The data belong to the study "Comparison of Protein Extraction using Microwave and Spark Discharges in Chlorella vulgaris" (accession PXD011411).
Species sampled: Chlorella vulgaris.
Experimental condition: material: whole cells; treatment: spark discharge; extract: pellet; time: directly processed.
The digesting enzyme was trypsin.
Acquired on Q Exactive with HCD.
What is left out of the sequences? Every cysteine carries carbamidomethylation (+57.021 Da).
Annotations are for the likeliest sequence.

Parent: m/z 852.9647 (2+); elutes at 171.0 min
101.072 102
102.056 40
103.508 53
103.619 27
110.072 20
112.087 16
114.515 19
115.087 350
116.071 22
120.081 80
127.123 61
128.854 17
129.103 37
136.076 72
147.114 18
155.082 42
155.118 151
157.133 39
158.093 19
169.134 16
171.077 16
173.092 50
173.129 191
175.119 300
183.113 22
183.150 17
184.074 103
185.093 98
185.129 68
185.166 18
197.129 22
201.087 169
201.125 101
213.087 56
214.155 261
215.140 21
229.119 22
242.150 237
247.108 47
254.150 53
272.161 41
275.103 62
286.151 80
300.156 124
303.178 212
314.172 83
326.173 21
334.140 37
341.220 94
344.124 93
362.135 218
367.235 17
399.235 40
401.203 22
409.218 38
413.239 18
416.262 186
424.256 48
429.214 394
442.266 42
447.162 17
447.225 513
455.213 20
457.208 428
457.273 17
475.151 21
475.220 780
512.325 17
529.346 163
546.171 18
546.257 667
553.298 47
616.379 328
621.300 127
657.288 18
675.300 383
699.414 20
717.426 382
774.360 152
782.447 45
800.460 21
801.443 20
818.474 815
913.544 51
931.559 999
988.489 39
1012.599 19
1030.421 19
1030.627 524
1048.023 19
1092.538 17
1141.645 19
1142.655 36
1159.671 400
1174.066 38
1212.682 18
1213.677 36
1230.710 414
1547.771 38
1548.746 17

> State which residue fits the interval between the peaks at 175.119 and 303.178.
Gap: 128.059 | Match: glutamine (Q) | Residue mass: 128.059

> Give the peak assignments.
- imm. Q, 101.072
- imm. E, 102.056
- imm. R-NH3, 112.087
- imm. Y, 136.076
- internal-IA-CO, 157.133
- y1-NH3, 158.093
- internal-AE-CO, 173.092
- internal-SI-CO, 173.129
- y1, 175.119
- internal-SI-H2O, 183.113
- internal-IA, 185.129
- internal-LT-H2O, 197.129
- internal-AE, 201.087
- internal-SI, 201.125
- internal-LQ-CO, 214.155
- internal-LT, 215.140
- internal-EV, 229.119
- internal-LQ, 242.150
- a2, 247.108
- internal-SIA-H2O, 254.150
- internal-SIA, 272.161
- b2, 275.103
- y2-NH3, 286.151
- internal-AEV, 300.156
- y2, 303.178
- internal-IAE, 314.172
- a3, 334.140
- b3-H2O, 344.124
- b3, 362.135
- y3-NH3, 399.235
- internal-SIAE, 401.203
- internal-IAEV, 413.239
- y3, 416.262
- internal-SLLQ, 442.266
- a4, 447.225
- b4-H2O, 457.208
- y8-H2O++, 457.273
- b4, 475.220
- y4-NH3, 512.325
- y4, 529.346
- b5, 546.257
- y5, 616.379
- b6-H2O, 657.288
- b6, 675.300
- y6-H2O, 699.414
- y6, 717.426
- y7-H2O, 800.460
- y7-NH3, 801.443
- y7, 818.474
- y8-H2O, 913.544
- y8, 931.559
- y9, 1030.627
- y10, 1159.671
- y11-NH3, 1213.677
- y11, 1230.710

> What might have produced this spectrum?
[Gln->pyro-Glu]-QYSIAEVLTTSLLQR 0.99